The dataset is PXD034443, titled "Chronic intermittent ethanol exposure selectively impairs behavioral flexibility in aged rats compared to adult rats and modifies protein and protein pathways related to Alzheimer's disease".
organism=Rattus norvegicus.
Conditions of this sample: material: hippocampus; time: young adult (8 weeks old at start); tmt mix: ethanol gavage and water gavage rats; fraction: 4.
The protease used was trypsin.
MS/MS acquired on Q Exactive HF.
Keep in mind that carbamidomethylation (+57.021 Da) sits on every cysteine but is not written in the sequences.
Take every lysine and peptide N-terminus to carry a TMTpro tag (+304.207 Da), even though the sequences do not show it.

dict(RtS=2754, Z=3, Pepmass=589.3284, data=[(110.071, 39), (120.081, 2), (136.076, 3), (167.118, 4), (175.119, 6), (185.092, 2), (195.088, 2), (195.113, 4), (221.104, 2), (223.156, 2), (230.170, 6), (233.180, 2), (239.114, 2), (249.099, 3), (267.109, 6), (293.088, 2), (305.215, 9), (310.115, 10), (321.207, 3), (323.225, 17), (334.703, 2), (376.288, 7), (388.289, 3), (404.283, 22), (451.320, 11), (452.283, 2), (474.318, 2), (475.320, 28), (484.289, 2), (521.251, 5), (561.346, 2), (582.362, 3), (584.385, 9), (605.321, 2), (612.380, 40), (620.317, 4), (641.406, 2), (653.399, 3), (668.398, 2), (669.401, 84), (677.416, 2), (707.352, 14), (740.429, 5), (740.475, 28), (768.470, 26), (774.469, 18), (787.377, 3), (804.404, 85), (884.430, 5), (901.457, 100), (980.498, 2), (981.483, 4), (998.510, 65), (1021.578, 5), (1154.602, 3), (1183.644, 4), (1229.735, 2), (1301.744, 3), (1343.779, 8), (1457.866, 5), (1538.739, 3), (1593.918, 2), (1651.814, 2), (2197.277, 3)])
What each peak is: 110.071: Imm-H | 167.118: int PP-CO | 175.119: y1 | 185.092: int PS | 195.088: int HG | 195.113: int PP | 305.215: whole tag | 376.288: a1 | 404.283: b1 | 475.320: b2 | 521.251: y4 | 584.385: a3 | 612.380: b3 | 620.317: y5 | 641.406: a4 | 669.401: b4 | 707.352: y6 | 740.475: a5 | 768.470: b5 | 787.377: y7-NH3 | 804.404: y7 | 884.430: y8-NH3 | 901.457: y8 | 980.498: y9-H2O | 981.483: y9-NH3 | 998.510: y9 | 1154.602: y11
Call: VAHGVPPPSVSCVR
Chance of being right: 99%
Molecular formula: C71[13C]7H129N21[15N]2O21S | Calculated monoisotopic mass: 1764.9630 Da | Protein: Intercellular adhesion molecule 5 (Icam5, D4A435) | Protein positions: 515-528 | Organism: Rattus norvegicus | Peptide ends: one end was not made by the enzyme | Order not shown by the fragments: S11-V13